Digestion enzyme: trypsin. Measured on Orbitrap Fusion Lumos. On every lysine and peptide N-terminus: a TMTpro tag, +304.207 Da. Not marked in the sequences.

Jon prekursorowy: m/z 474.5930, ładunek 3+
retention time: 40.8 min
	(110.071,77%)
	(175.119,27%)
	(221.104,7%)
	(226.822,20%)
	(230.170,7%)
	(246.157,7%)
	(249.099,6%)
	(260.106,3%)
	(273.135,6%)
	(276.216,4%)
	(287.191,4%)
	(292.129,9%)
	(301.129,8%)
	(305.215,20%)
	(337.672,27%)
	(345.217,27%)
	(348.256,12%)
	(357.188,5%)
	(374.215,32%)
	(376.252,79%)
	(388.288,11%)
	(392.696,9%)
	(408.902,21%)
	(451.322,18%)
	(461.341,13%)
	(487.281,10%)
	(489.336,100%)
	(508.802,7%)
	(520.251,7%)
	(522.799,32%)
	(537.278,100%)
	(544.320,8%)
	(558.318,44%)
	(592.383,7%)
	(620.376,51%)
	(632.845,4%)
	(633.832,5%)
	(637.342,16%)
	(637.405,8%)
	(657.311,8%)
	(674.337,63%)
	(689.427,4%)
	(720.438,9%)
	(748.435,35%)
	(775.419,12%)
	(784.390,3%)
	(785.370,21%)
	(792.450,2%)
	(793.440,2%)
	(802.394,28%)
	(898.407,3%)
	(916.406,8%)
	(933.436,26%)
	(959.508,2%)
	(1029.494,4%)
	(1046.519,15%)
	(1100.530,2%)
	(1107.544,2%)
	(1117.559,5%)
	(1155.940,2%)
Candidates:
  AIMQHYQAR (high)
PTMs: only the fixed ones; Calculated mass: 1420.7570 Da; Explained intensity: 72%; Residues the ladder does not order: none
Peaks accounted for: 110.071 -> Imm-H | 175.119 -> y_1 | 246.157 -> y_2 | 260.106 -> internal MQ | 273.135 -> internal HY-28 | 292.129 -> internal YQ | 301.129 -> internal HY | 305.215 -> tag ion | 337.672 -> y_5^2+ | 348.256 -> a_1 | 357.188 -> y_3-17 | 374.215 -> y_3 | 376.252 -> b_1 | 461.341 -> a_2 | 489.336 -> b_2 | 520.251 -> y_4-17 | 537.278 -> y_4 | 592.383 -> a_3 | 620.376 -> b_3 | 657.311 -> y_5-17 | 674.337 -> y_5 | 720.438 -> a_4 | 748.435 -> b_4 | 785.370 -> y_6-17 | 802.394 -> y_6 | 916.406 -> y_7-17 | 933.436 -> y_7 | 1029.494 -> y_8-17 | 1046.519 -> y_8